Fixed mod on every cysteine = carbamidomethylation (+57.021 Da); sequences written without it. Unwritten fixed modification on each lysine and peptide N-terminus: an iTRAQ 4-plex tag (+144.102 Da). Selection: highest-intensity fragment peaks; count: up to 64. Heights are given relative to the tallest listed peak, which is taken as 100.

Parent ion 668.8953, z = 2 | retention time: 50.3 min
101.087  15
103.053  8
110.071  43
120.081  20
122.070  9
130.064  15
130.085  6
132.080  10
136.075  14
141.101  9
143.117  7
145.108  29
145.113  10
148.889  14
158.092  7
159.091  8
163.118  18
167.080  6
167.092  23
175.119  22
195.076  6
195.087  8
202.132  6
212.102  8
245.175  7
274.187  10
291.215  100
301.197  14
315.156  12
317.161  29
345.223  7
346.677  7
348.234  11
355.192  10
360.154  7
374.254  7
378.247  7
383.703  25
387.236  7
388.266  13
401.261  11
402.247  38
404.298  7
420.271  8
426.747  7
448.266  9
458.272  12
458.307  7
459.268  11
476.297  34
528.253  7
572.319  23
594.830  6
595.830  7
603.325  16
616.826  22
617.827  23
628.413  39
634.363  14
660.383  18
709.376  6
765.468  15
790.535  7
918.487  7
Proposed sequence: LEANHGLLVAR
Match confidence: near certain, 99%
Other possibilities: none in contention
Modified residues: only the fixed ones
Mass error: +1.2 ppm
Intensity explained: 29%
Bonds covered: 8 of 10
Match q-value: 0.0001
Measured neutral mass: 1335.776 Da
Annotation: 110.071 Imm-H, 145.108 whole tag, 158.092 y(1)-NH3, 175.119 y(1), 345.223 y(3), 346.677 b(5)-NH3++, 355.192 b(5)++, 383.703 b(6)++, 387.236 b(2), 458.272 b(3), 458.307 y(4), 572.319 b(4), 628.413 y(6), 660.383 parent-NH3++, 709.376 b(5), 765.468 y(7)

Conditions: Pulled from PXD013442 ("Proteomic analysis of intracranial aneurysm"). The specimen is from Homo sapiens. Conditions of this sample: material: brain vessel tissue; groups in itraq mix: control and three intracranial aneurysm subgroups (pooled). Proteins were digested with trypsin. Note that the data were acquired on LTQ Orbitrap with HCD fragmentation.